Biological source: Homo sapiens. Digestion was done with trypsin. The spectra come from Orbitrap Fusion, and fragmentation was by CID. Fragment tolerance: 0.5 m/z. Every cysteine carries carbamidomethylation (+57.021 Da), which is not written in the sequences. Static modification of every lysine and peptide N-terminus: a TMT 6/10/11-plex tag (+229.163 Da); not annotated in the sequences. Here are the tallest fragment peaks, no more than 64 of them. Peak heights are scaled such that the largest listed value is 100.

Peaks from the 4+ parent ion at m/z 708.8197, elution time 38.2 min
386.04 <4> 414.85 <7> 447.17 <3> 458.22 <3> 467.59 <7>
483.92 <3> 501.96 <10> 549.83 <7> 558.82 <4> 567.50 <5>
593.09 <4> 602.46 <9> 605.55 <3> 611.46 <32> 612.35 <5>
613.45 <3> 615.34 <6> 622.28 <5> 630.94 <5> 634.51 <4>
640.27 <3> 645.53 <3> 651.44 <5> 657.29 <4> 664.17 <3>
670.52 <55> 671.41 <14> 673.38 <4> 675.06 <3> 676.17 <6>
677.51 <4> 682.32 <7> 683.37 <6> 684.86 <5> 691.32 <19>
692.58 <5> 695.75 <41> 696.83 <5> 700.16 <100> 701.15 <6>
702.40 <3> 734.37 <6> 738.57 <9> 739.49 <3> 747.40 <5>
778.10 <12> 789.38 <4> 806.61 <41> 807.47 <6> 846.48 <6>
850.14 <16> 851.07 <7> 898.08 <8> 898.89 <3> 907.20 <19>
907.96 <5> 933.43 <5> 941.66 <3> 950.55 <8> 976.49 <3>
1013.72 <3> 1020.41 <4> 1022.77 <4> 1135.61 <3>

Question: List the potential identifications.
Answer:
- PGSGSSSGSSNSGSQPGSHPGSQSGSGER: 99%

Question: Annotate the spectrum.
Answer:
611.46  b12 2+
615.34  b5
670.52  y14 2+
738.57  b15-H2O 2+
778.10  y16 2+
806.61  y17 2+
850.14  y18 2+
898.08  y19-H2O 2+
907.20  y19 2+
933.43  b9
950.55  y20 2+
1020.41  b10

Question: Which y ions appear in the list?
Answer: y14, y16, y17, y18, y19 and y20.

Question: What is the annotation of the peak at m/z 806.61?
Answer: What appears at m/z 806.61 is y17 2+, namely the last 17 residues (GSQPGSHPGSQSGSGER), charge 2+.

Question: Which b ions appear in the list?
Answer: b5, b9, b10 and b12.